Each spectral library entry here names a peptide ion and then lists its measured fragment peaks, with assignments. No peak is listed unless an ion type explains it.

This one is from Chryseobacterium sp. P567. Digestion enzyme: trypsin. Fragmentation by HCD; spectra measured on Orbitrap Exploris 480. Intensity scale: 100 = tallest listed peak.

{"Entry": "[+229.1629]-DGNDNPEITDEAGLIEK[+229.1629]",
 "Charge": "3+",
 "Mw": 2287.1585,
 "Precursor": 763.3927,
 "x": [199.107, 217.082, 227.102, 230.170, 245.077, 340.186, 345.197, 346.124, 376.275, 487.307, 505.318, 516.261, 618.401, 631.287, 717.335, 728.305, 731.486, 745.330, 788.506, 859.543, 943.430, 971.425, 988.587, 1056.513, 1084.509, 1103.613, 1204.659],
 "y": [11, 14, 28, 36, 9, 5, 14, 11, 49, 6, 83, 5, 65, 25, 5, 5, 14, 100, 47, 19, 6, 56, 6, 4, 26, 6, 9],
 "assignment": ["internal PE-CO", "internal TD", "internal PE", "cleaved tag", "internal DE", "internal PEI", "b1", "internal TDE", "y1", "y2-H2O", "y2", "b3", "y3", "b4", "a5", "b5-NH3", "y4", "b5", "y5", "y6", "a7", "b7", "y7", "a8", "b8", "y8", "y9"]}
Chance of being right: 0.99

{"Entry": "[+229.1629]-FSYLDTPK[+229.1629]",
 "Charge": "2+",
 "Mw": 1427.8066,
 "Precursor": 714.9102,
 "x": [230.170, 376.276, 377.238, 473.328, 574.376, 627.334, 855.444, 956.488],
 "y": [100, 58, 11, 25, 25, 11, 37, 9],
 "assignment": ["cleaved tag", "y1", "b1", "y2", "y3", "b3", "b5", "b6"]}
Chance of being right: 0.98